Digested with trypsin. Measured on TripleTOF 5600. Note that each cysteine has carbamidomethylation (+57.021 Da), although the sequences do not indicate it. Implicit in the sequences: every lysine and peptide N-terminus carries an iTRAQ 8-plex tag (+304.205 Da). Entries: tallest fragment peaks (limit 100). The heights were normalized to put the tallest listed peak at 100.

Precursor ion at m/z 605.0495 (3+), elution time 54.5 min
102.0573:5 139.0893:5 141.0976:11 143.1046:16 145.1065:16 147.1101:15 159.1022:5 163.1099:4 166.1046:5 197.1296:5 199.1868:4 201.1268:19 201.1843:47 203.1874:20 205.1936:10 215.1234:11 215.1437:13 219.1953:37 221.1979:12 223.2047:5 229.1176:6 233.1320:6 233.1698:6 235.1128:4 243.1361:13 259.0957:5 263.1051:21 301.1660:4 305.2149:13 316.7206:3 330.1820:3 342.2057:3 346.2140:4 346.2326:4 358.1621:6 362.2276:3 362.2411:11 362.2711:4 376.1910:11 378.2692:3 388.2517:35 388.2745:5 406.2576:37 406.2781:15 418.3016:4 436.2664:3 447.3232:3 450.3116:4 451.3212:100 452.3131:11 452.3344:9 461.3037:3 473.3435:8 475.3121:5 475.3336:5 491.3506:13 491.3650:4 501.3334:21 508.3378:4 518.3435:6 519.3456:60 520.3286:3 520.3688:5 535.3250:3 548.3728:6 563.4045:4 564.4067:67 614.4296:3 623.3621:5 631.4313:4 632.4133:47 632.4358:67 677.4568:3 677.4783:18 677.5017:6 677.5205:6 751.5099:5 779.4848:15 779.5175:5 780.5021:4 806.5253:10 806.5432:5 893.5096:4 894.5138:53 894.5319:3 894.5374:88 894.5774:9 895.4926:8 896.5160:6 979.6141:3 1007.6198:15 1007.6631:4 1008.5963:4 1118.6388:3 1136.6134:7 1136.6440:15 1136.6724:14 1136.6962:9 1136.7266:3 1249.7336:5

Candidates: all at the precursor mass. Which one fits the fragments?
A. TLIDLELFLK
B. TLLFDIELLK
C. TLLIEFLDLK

B = TLLFDIELLK. Counting the matched b and y ions gives 6 for A, 12 for B and 6 for C.

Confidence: 99%
Identified fragments:
m/z 305.2149: cleaved tag
m/z 358.1621: internal DIE
m/z 378.2692: a1
m/z 406.2576: b1
m/z 451.3212: y1
m/z 491.3506: a2
m/z 501.3334: b2-H2O
m/z 519.3456: b2
m/z 564.4067: y2
m/z 614.4296: b3-H2O
m/z 632.4358: b3
m/z 677.4783: y3
m/z 779.4848: b4
m/z 806.5253: y4
m/z 894.5319: b5
m/z 979.6141: a6
m/z 1007.6198: b6
m/z 1118.6388: b7-H2O
m/z 1136.6440: b7
m/z 1249.7336: b8